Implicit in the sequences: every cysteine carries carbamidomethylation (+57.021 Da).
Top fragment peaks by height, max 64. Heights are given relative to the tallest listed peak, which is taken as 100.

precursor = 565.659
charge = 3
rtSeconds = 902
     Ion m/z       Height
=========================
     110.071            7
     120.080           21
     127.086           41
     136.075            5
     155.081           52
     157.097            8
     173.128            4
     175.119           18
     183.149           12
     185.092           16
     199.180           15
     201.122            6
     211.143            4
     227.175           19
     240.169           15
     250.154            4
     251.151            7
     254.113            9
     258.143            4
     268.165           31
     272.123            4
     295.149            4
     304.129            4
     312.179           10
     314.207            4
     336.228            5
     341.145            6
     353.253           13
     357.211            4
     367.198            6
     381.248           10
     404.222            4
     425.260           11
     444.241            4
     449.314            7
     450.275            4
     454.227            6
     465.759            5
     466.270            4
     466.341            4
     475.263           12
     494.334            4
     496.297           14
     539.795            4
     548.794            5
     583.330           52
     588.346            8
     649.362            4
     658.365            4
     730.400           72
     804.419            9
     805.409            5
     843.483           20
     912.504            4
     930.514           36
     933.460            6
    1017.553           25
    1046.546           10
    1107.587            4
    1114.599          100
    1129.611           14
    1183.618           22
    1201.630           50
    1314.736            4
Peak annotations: 175.119 [y1], 312.179 [y2], 425.260 [y3], 496.297 [y4], 583.330 [y5], 730.400 [y6], 843.483 [y7], 930.514 [y8], 465.759 [y8²⁺], 1017.553 [y9], 1114.599 [y10], 1201.630 [y11], 155.081 [b2], 268.165 [b3], 381.248 [b4], 494.334 [b5], 295.149 [y2-NH3], 912.504 [y8-H2O], 548.794 [y10-H2O²⁺], 1183.618 [y11-H2O], 250.154 [b3-H2O], 127.086 [a2], 240.169 [a3], 353.253 [a4], 466.341 [a5], 157.097 [internal SP-CO], 173.128 [internal LS-CO], 183.149 [internal PL-CO], 185.092 [internal SP], 199.180 [internal LL-CO], 201.122 [internal LS], 211.143 [internal PL], 227.175 [internal LL], 251.151 [internal LH], 254.113 [internal SPS-H2O], 272.123 [internal SPS], 314.207 [internal LLS], 110.071 [Imm-H], 120.080 [Imm-F]
Peptide matches:
* GPLLLSPSSLFSALHR (75%)
* GPILLSPSSLFSALHR (20%)

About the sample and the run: Digestion: trypsin. Instrument used: Orbitrap Fusion Lumos.